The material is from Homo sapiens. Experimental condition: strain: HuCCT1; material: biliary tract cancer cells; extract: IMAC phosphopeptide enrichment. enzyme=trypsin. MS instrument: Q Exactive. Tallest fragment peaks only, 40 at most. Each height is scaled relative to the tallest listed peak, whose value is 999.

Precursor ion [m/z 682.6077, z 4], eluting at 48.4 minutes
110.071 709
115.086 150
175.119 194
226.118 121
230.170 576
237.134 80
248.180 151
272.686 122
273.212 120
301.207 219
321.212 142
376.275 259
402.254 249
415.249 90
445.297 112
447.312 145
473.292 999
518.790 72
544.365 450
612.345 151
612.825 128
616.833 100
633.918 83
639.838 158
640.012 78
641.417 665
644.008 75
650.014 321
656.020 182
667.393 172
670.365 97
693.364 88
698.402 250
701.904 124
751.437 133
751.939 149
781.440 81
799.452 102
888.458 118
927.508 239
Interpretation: [+229.1629]-ATAPQTQHVS[+79.9663]PM[+15.9949]RQVEPPAK[+229.1629] [99%]
Mods: a TMT 6/10/11-plex tag on the N-terminus, phosphorylation on S10, oxidation on M12 and a TMT 6/10/11-plex tag on K20
Molecular formula: C109[13C]8H194N31[15N]2O37PS
Theoretical neutral mass: 2726.3981 Da
Precursor error: +1.3 ppm
Intensity explained: 68%
Bond coverage: 10 of 19
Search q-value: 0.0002
Stretches of unproven order: P4-Q5, H8-E16
Identified fragments: 473.292 -> b3; 110.071 -> immonium H; 641.417 -> y4; 230.170 -> intact tag; 544.365 -> y3; 376.275 -> y1; 698.402 -> b5; 402.254 -> b2; 927.508 -> b7; 301.207 -> b1; 447.312 -> y2; 321.212 -> y4++; 272.686 -> y3++; 226.118 -> int. PQ; 273.212 -> a1; 445.297 -> a3; 799.452 -> b6; 616.833 -> b10-H3PO4++; 781.440 -> b6-H2O; 237.134 -> int. HV